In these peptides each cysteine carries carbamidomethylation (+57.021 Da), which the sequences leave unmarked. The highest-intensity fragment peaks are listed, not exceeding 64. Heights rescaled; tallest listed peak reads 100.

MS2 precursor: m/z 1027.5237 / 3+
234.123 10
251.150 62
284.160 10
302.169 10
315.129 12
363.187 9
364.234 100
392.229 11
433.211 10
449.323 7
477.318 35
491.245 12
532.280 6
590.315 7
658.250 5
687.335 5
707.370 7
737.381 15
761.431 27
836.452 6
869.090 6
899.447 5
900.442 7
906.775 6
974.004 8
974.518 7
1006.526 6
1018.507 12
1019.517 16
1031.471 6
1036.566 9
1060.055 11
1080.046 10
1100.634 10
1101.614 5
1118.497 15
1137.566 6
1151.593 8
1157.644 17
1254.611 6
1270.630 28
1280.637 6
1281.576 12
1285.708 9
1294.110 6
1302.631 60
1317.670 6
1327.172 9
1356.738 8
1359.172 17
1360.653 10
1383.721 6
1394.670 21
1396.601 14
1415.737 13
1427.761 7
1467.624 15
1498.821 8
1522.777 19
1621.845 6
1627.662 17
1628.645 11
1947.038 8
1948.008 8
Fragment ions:
y7	761.43
y10	1100.63
y11	1157.64
y12	1285.71
y13	1356.74
y14	1427.76
y15	1498.82
y19++	974.00
y21++	1080.05
y25++	1302.63
y26++	1359.17
b2	251.15
b3	364.23
b4	477.32
y25-CH4SO++	1270.63
y25-NH3++	1294.11
y26-CH4SO++	1327.17
a4	449.32
int PSM(ox)NPD	658.25
Sequence: IHILPSM(ox)NPDGYEVAAAQGPNKPGYLVGR
Est. probability: 90%
Modified residues: oxidation on M7 | Chemical formula: C137H214N38O41S | Calculated monoisotopic mass: 3079.5549 Da | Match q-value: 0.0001 | Protein: Carboxypeptidase N catalytic chain (CPN1, P15169) | Species: Homo sapiens | Precursor neutral mass: 3079.549 Da
Likely co-fragmented peptide: TTVMVKNEDSLVFVQTDK [z=2] - b3 302.17, y3 363.19, b4 433.21, y4 491.25, b5 532.28, y5 590.32, y6 737.38, y7 836.45, y9 1036.57, y10 1151.59, y11 1280.64, b12 1317.67, y13 1522.78, y14 1621.85

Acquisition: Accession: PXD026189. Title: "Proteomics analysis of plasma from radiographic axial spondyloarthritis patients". The biological material was derived from Homo sapiens. Conditions of this sample: material: depleted plasma; time: baseline; treatment: none (pre-treatment); clinical group: axial spondyloarthritis, responder. Enzymatic digestion was performed using trypsin. MS instrument: Q Exactive HF.